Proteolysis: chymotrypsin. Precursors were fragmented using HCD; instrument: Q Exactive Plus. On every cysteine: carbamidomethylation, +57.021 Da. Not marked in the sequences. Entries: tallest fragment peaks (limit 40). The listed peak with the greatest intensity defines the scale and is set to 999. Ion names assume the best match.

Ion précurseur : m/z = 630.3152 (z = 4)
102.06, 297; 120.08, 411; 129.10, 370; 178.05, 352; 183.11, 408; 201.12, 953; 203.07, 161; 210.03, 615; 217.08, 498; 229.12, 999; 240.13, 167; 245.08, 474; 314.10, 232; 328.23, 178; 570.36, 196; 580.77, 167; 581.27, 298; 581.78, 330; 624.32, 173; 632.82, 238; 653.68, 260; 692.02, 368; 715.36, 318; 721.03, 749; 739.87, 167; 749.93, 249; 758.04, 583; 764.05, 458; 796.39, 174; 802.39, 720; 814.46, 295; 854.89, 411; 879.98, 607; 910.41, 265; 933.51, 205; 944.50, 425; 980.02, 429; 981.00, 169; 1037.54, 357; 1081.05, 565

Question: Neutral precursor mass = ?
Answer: Applying (m/z − 1.00728) × 4 yields 2517.232 Da.

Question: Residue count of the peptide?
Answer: 21 residues in total.

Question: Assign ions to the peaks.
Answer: b2 at 229.12, a2 at 201.12, y18(3+) at 721.03, y20(3+) at 802.39, y14(2+) at 879.98, y18(2+) at 1081.05, internal-ES at 217.08, internal-DE at 245.08, y19(3+) at 764.05, y16(2+) at 980.02, y15(2+) at 944.50, y17(3+) at 692.02, y17(2+) at 1037.54, imm E at 102.06, y13(2+) at 814.46, y16(3+) at 653.68, y12(2+) at 749.93, b20(3+) at 796.39, internal-SD at 203.07

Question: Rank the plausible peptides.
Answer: LDESDAEMELRAKEEERLNKL (0.99)

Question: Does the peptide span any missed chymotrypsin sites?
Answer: 3, located after L1, L10 and L18.